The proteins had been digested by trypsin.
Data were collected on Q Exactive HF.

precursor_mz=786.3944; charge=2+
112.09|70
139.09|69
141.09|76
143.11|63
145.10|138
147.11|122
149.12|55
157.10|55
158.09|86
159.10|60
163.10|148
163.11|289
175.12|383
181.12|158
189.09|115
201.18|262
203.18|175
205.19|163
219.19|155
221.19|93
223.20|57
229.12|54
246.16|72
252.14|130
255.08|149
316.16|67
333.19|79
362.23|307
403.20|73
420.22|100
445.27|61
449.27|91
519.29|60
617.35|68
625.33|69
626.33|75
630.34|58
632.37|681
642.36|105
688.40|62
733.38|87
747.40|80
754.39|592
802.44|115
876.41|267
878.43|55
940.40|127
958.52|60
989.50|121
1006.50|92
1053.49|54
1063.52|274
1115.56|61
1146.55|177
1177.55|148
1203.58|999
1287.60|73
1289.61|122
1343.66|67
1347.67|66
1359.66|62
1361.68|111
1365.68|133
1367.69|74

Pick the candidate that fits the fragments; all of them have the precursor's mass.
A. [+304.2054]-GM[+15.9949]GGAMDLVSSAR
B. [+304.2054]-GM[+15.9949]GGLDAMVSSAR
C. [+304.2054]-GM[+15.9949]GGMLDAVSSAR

Choice A, [+304.2054]-GM[+15.9949]GGAMDLVSSAR.

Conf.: firm
Explained peaks: 112.09 = imm R-NH3 | 158.09 = y1-NH3 | 175.12 = y1 | 246.16 = y2 | 316.16 = y3-NH3 | 333.19 = y3 | 362.23 = b1 | 403.20 = y4-NH3 | 420.22 = y4 | 519.29 = y5 | 632.37 = y6 | 747.40 = y7 | 754.39 = precursor-CH4SO++ | 876.41 = b7-CH4SO | 878.43 = y8 | 940.40 = b7 | 989.50 = b8-CH4SO | 1006.50 = y10 | 1053.49 = b8 | 1063.52 = y11 | 1146.55 = y12-CH4SO